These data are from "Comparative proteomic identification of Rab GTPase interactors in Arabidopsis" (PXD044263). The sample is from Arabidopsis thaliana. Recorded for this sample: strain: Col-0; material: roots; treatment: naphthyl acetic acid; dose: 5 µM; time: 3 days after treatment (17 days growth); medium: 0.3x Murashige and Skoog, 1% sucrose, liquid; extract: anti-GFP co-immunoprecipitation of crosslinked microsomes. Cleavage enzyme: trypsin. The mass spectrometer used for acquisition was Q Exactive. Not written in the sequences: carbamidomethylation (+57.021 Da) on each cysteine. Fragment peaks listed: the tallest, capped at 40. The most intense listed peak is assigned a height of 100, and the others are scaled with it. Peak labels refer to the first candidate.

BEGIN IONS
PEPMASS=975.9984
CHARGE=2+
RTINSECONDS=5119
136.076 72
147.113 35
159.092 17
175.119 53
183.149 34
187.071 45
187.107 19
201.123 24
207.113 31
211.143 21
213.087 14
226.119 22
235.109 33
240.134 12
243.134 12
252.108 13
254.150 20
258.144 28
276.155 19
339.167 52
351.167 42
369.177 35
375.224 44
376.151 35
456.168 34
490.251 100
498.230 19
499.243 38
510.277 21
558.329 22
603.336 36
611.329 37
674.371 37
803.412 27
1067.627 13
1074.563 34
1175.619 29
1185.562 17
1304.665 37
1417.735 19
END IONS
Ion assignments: y1 147.113 | y2 276.155 | y3 375.224 | y4 490.251 | y5 603.336 | y6 674.371 | y7 803.412 | y10 1074.563 | y11 1175.619 | y12 1304.665 | y13 1417.735 | b2 187.071 | y2-H2O 258.144 | b4-H2O 369.177 | int. LS 201.123 | int. SF-CO 207.113 | int. SF 235.109 | int. IE 243.134
First choice: EGLSFIETSALEALN[+0.9840]VEK [confident]
Mods: deamidation on N15; Molecular formula: C86H139N19O32; Monoisotopic mass: 1949.9834 Da; Mass error: -0.6 ppm; Measured neutral mass: 1949.982 Da; Order taken from the database: E1-G2, L3-F5, S9-L11